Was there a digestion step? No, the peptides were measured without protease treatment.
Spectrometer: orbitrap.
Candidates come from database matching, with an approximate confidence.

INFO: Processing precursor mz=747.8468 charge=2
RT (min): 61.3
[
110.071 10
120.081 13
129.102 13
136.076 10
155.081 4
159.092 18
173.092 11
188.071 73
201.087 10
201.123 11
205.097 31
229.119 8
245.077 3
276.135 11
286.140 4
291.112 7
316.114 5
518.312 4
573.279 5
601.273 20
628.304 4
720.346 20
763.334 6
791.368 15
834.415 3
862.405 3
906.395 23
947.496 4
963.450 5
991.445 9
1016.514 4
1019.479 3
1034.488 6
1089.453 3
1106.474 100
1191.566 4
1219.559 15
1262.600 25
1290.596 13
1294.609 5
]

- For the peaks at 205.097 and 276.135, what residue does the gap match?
  Observed difference: 71.038. Matching residue: alanine (A). Residue mass: 71.037.

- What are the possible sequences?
  AEDYQRVEDLAW (99%)

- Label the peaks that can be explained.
  136.076	immonium Y
159.092	immonium W
173.092	a2
201.087	b2
201.123	internal VE-CO
205.097	y1
229.119	internal VE
245.077	internal ED
276.135	y2
316.114	b3
601.273	b10-H2O 2+
763.334	b6
834.415	a7
862.405	b7
963.450	a8
991.445	b8
1016.514	y8
1089.453	b9-NH3
1106.474	b9
1191.566	a10
1219.559	b10
1262.600	a11
1290.596	b11
1294.609	y10

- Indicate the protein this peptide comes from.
  LIM and cysteine-rich domains protein 1 (LMCD1, Q9NZU5), residues 317 to 328.

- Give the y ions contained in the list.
  y1, y2, y8 and y10.

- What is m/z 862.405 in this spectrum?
  That's b7 at m/z 862.405, in other words the first 7 residues (AEDYQRV), charge 1+.

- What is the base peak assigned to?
  The ion b9 accounts for m/z 1106.474: the first 9 residues (AEDYQRVED), charge 1+.